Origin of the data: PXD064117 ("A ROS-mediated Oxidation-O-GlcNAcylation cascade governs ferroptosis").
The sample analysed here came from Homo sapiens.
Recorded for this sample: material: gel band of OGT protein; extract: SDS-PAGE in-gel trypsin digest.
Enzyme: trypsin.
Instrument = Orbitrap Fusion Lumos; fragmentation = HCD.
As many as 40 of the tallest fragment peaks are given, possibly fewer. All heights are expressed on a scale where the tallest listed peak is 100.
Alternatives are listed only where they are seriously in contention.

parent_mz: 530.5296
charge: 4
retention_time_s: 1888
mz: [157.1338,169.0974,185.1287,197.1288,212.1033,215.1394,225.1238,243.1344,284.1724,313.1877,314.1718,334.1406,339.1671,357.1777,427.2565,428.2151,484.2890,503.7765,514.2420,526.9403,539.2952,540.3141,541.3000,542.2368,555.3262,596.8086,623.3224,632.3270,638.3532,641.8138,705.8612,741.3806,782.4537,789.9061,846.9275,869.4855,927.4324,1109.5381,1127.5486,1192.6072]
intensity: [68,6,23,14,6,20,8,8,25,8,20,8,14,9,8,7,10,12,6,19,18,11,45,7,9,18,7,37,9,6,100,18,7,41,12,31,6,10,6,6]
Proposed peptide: AIQ(deam)INPAFADAHSNLASIHK (95%)
PTMs: deamidation on Q3 | Error: +1.6 ppm | Intensity explained: 85% | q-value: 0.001 | Precursor neutral mass: 2118.089 Da
Peak identities:
m/z 157.1338: a2
m/z 169.0974: int. PA
m/z 185.1287: b2
m/z 212.1033: int. NP
m/z 215.1394: int. IQ(deam)-CO
m/z 243.1344: int. IQ(deam)
m/z 284.1724: y2
m/z 314.1718: b3
m/z 334.1406: int. FAD
m/z 357.1777: int. Q(deam)IN
m/z 427.2565: b4
m/z 484.2890: y4
m/z 503.7765: y9++
m/z 526.9403: y15+++
m/z 539.2952: y10++
m/z 541.3000: b5
m/z 555.3262: y5
m/z 596.8086: y11++
m/z 623.3224: y12-H2O++
m/z 632.3270: y12++
m/z 638.3532: b6
m/z 705.8612: y13++
m/z 741.3806: y14++
m/z 782.4537: y7
m/z 789.9061: y15++
m/z 846.9275: y16++
m/z 869.4855: y8
m/z 1192.6072: y11